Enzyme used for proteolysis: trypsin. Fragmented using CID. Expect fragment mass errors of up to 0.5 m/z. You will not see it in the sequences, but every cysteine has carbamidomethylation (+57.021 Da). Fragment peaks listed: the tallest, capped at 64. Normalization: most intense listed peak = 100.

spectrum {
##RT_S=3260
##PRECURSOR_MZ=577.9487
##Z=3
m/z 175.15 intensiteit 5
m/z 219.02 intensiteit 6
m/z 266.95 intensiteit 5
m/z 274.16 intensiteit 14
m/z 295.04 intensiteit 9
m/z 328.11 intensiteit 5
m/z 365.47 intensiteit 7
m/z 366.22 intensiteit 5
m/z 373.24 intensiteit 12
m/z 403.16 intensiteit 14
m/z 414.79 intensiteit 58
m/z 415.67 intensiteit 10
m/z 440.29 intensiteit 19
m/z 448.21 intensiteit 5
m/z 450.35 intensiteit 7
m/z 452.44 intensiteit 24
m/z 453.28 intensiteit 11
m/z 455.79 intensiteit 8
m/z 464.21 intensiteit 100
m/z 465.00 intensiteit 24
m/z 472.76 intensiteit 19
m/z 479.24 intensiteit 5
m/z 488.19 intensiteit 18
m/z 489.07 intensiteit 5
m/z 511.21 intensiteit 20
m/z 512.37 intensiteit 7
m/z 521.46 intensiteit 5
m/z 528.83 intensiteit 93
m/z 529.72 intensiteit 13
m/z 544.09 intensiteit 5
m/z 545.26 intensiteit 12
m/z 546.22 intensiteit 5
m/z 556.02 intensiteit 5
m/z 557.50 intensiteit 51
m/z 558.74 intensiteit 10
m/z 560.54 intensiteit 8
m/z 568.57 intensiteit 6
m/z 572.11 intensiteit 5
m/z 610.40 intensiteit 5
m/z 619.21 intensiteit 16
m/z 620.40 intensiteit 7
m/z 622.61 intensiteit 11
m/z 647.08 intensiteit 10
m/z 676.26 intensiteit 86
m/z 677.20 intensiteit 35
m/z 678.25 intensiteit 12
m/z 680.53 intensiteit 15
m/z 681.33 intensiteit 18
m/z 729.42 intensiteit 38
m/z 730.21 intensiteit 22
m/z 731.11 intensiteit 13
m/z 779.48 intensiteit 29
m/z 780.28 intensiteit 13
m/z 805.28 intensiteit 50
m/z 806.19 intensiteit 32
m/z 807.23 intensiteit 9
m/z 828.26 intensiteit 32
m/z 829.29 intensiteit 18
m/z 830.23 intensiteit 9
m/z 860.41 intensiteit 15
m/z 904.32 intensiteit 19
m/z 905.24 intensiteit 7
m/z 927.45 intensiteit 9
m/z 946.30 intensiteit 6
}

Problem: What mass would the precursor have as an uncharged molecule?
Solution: In daltons, 1730.824, from (m/z − 1.00728) × 3.

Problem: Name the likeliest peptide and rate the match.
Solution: HCVFGQVVEGMDVVR
Match probability: 99%
Could also be: nothing close

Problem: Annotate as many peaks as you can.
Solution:
175.15 y1+
274.16 y2+
373.24 y3+
403.16 y7++
414.79 b7++
464.21 b8++
488.19 y4+
489.07 y4+ iso1
528.83 b9++
544.09 b4+
557.50 b10++
619.21 y5+
620.40 y5+ iso1
622.61 b11++
676.26 y6+
677.20 y6+ iso1
680.53 b12++
729.42 b6+ or b13++
779.48 b14++
805.28 y7+
806.19 y7+ iso1
828.26 b7+
829.29 b7+ iso1
904.32 y8+
905.24 y8+ iso1
927.45 b8+

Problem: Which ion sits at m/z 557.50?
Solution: The identity of the m/z 557.50 peak is b10++: the first 10 residues (HCVFGQVVEG), charge 2+.

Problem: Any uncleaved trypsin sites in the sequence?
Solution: Count: 0.

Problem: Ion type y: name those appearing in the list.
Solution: y1, y2, y3, y4, y5, y6, y7 and y8.

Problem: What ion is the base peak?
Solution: The peak at m/z 464.21 is assigned to b8++, which represents the first 8 residues (HCVFGQVV), charge 2+.